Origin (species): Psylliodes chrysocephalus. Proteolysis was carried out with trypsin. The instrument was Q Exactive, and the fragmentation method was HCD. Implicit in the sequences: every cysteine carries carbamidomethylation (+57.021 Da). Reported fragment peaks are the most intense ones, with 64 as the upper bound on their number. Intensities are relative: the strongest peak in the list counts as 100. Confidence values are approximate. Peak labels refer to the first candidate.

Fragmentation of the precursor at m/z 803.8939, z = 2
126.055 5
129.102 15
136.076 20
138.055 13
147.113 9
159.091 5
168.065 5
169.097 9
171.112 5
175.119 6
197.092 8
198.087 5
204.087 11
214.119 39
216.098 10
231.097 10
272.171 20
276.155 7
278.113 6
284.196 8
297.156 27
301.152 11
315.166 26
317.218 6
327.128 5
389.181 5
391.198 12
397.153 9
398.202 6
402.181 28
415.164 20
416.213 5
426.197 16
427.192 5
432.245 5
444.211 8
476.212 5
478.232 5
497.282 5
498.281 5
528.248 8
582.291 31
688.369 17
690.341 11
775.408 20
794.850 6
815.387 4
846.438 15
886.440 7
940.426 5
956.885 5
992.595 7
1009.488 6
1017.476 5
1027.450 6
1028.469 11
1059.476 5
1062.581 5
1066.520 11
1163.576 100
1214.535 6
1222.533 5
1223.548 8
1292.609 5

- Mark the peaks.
  * 147.113 = y1
* 478.232 = y4
* 688.369 = y6
* 775.408 = y7
* 846.438 = y8
* 1066.520 = y10
* 1163.576 = y11
* 582.291 = y11^2+
* 1292.609 = y12
* 214.119 = b2
* 315.166 = b3
* 444.211 = b4
* 129.102 = y1-H2O
* 197.092 = b2-NH3
* 297.156 = b3-H2O
* 426.197 = b4-H2O
* 416.213 = a4
* 198.087 = NT-H2O internal
* 216.098 = NT internal
* 231.097 = TE internal
* 389.181 = PGYA internal
* 476.212 = PGYAS internal
* 136.076 = imm(Y)

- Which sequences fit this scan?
  VNTEPGYASPLEAMK, 0.99

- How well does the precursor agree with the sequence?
  The calculated m/z comes out at 803.8927, for an error of +1.5 ppm.

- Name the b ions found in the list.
  b2, b3 and b4.